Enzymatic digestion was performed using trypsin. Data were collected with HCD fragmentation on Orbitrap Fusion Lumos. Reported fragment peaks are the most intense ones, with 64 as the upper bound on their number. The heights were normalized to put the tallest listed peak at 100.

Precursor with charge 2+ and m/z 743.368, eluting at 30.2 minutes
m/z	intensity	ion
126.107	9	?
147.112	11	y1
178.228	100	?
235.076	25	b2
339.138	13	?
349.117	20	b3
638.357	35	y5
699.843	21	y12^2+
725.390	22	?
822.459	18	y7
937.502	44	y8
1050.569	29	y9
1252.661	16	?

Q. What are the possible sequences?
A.
1. SM[+15.9949]NSIDAITYQVK - 0.99

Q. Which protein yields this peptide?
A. Cytochrome c6 (petJ, M9PRP8), residues 65 to 77.

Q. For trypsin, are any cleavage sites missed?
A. The peptide contains none.

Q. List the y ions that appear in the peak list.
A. y1, y5, y7, y8, y9 and y12.

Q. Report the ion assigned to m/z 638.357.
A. The ion y5 gives the peak at m/z 638.357; it corresponds to the last 5 residues (TYQVK), charge 1+.